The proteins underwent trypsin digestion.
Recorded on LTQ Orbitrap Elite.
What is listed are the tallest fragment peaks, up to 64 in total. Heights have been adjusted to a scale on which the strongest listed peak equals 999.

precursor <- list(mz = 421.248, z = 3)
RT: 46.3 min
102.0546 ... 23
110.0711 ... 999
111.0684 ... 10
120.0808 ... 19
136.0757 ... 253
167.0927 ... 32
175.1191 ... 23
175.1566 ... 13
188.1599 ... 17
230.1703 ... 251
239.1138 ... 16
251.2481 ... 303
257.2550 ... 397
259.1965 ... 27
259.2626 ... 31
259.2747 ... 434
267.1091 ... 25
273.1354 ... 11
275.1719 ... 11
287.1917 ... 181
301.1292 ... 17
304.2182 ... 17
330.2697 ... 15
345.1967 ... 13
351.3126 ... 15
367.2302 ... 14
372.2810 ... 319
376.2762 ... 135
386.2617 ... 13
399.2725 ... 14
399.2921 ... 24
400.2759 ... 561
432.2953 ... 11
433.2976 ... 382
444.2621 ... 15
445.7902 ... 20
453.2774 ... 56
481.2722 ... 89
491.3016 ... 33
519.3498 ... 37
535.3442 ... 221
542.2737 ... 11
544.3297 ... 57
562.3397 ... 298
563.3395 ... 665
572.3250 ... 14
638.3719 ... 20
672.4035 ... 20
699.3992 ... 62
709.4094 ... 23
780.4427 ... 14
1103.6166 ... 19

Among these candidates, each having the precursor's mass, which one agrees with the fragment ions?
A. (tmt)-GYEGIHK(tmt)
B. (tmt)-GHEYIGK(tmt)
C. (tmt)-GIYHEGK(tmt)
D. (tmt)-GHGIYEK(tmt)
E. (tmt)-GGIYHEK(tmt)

C
Matching b and y ions: 2 for A, 3 for B, 7 for C, 3 for D and 2 for E.

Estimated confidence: 0.99
Identified fragments: imm. E 102.0546, imm. H 110.0711, imm. Y 136.0757, intact tag 230.1703, internal-HE-CO 239.1138, a1 259.1965, internal-HE 267.1091, internal-YH-CO 273.1354, b1 287.1917, internal-YH 301.1292, a2 372.2810, y1 376.2762, b2 400.2759, y2 433.2976, a3 535.3442, y3-H2O 544.3297, y3 562.3397, b3 563.3395, y4 699.3992